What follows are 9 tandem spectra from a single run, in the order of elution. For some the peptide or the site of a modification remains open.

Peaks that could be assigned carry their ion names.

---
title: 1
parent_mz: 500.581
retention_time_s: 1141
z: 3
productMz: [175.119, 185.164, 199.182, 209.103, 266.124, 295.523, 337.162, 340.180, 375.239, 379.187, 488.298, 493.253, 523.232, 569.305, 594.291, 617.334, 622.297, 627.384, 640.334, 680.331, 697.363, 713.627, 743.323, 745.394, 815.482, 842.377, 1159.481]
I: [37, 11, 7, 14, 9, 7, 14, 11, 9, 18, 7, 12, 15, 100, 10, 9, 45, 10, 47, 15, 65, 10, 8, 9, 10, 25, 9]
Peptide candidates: unassigned

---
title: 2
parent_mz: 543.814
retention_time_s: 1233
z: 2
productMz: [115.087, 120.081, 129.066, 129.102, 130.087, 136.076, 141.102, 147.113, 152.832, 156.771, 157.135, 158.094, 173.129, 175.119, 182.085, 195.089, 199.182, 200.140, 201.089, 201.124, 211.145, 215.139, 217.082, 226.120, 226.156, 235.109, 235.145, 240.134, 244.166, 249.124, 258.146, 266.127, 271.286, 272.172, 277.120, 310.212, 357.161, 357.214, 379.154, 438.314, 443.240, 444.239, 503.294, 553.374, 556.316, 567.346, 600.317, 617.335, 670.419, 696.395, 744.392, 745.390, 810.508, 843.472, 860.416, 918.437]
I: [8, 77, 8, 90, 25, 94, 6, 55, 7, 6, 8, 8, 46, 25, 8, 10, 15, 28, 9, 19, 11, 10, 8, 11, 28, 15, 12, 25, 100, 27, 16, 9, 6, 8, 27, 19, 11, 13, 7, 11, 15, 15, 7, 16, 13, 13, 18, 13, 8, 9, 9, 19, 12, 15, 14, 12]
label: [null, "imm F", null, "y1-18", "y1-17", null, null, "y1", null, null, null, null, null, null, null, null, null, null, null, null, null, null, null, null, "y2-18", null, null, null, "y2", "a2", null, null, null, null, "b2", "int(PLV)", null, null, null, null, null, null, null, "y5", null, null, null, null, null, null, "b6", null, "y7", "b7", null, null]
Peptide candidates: {"FEEKPLVPK": 0.80, "something else": 0.20}

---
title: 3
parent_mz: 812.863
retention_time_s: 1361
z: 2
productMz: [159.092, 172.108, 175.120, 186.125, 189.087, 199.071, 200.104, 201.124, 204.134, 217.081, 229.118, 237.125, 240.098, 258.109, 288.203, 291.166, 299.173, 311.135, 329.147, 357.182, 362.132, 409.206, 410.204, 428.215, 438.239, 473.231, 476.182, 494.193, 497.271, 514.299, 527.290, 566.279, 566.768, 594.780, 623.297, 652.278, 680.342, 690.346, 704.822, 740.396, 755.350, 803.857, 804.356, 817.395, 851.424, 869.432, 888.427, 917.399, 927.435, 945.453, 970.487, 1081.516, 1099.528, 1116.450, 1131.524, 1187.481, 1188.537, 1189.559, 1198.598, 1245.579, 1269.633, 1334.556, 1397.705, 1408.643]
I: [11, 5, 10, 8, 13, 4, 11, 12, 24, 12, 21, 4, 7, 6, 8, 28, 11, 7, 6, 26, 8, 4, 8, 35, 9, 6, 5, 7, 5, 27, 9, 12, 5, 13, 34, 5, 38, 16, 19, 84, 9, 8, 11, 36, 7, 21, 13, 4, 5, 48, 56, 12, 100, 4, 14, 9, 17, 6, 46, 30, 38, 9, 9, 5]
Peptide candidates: unknown

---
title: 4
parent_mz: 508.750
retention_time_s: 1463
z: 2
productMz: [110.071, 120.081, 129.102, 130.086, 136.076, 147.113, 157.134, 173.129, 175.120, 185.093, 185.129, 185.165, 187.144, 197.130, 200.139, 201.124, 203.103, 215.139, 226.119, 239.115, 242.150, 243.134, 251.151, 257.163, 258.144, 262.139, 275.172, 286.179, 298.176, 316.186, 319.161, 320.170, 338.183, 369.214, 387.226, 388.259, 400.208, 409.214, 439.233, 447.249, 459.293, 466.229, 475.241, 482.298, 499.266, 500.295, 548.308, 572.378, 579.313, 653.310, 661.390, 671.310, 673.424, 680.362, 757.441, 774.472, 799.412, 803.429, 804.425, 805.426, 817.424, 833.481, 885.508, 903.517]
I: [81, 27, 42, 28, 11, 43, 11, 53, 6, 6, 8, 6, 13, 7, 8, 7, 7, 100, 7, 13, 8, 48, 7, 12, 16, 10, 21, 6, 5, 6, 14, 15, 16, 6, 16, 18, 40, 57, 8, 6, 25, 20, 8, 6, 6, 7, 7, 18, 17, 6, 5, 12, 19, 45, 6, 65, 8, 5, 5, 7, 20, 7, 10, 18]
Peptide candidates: no peptide assigned
Seems to contain ions of: SLHTLFGDK/2 at m/z 509.27, with y1 147.11, b2 201.12, y2 262.14, y3 319.16, b3 338.18, b4 439.23, y4 466.23, y5 579.31, y6 680.36, y7 817.42

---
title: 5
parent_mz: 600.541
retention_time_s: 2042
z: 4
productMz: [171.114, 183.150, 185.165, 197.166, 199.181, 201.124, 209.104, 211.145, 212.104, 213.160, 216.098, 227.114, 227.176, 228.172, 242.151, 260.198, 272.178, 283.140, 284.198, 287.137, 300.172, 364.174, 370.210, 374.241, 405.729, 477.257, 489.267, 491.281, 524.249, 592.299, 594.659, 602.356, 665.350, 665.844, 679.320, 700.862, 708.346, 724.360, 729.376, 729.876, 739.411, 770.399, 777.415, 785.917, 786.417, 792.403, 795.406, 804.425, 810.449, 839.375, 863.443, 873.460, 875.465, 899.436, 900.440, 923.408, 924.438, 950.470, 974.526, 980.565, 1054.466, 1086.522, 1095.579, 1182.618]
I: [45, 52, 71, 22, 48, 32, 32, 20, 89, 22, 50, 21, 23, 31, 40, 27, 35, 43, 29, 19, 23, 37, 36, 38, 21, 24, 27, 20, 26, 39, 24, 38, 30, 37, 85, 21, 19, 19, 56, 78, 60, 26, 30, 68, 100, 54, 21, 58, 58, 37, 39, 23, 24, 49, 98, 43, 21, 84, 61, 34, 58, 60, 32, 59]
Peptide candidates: no confident match

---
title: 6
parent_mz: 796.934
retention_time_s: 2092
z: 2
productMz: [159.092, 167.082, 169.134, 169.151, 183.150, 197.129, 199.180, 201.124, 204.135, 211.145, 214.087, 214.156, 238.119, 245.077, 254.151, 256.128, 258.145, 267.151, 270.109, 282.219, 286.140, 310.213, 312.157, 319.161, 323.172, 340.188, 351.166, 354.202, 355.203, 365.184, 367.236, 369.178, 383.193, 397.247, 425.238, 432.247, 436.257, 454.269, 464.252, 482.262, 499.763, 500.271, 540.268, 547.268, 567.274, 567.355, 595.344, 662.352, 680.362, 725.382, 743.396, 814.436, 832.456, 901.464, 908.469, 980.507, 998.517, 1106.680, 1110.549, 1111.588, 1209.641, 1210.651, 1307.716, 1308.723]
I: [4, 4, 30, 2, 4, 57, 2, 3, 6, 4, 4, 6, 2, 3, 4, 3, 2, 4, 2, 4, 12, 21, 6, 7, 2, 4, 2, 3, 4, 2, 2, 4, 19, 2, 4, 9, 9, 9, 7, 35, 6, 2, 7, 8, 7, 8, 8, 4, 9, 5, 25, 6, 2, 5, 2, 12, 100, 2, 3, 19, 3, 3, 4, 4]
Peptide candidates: unassigned

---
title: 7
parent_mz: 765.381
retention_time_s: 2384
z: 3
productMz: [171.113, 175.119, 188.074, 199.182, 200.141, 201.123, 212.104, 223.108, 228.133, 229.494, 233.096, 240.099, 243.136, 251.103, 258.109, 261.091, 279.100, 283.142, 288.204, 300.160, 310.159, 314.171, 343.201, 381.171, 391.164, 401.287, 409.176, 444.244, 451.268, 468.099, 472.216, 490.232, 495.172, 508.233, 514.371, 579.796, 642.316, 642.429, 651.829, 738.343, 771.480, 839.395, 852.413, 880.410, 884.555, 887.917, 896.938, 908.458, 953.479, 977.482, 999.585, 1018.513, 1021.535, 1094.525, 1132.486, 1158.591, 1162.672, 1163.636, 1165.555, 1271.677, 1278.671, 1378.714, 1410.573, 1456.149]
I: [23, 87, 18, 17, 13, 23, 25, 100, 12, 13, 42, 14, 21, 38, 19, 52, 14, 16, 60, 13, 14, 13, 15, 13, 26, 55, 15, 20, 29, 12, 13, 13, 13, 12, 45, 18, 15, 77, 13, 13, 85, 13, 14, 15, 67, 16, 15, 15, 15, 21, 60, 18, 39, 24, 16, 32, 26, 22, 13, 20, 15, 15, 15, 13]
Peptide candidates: unidentified

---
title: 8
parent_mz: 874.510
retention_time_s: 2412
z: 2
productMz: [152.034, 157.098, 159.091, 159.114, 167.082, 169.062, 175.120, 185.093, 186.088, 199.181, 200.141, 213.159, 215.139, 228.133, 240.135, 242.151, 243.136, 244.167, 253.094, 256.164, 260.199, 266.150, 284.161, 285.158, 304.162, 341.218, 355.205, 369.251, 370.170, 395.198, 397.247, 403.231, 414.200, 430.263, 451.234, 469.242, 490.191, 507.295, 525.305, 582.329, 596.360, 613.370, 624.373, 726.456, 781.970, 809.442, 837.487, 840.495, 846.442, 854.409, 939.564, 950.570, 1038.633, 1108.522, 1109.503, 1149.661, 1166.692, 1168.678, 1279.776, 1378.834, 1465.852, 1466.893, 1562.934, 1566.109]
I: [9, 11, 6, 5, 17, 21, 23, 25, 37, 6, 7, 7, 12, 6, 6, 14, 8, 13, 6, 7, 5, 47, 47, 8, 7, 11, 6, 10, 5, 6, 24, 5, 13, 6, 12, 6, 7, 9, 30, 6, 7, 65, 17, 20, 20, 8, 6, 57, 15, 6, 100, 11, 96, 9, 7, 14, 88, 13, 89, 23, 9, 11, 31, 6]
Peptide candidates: unassigned

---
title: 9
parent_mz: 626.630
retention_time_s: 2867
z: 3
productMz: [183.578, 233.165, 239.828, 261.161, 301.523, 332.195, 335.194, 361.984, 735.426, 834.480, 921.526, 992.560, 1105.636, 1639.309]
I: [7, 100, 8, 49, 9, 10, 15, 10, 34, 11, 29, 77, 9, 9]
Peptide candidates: unassigned

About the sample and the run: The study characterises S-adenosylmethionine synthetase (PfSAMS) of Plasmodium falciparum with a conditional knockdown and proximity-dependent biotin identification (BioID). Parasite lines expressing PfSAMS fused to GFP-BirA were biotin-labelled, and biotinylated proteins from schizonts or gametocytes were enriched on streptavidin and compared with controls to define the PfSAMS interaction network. Peptides were generated by digestion with trypsin. Precursor fragmentation: HCD.